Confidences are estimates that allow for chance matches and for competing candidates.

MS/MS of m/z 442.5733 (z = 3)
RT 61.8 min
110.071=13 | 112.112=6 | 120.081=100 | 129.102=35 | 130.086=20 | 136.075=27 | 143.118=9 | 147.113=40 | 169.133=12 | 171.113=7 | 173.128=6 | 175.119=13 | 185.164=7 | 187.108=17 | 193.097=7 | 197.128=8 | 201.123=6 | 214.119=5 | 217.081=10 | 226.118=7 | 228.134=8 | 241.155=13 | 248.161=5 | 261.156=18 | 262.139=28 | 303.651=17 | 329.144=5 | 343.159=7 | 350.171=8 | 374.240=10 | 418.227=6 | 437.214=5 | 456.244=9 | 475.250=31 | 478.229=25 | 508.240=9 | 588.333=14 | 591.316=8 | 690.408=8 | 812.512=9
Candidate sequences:
#1 YK[Carboxymethyl]QIFLGGVDK, probability 0.75
Annotation: imm(F) = 120.081, y1-H2O = 129.102, y1-NH3 = 130.086, imm(Y) = 136.075, internal LG-CO = 143.118, y1 = 147.113, internal LG = 171.113, internal GGV = 214.119, internal LGG = 228.134, y2 = 262.139, internal GGVD = 329.144, b2 = 350.171, y4 = 418.227, y5 = 475.250, b3 = 478.229, y6 = 588.333, b4 = 591.316

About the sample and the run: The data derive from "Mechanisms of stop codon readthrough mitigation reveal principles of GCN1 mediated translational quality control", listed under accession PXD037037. Species listed for the study: Caenorhabditis elegans and Homo sapiens. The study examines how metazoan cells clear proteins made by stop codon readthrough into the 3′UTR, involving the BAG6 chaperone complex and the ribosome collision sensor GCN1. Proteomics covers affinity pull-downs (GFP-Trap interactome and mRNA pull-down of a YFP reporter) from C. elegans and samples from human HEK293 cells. Proteins were subjected to digestion with trypsin. The fragmentation method was HCD, and the measurements were made on Q Exactive HF.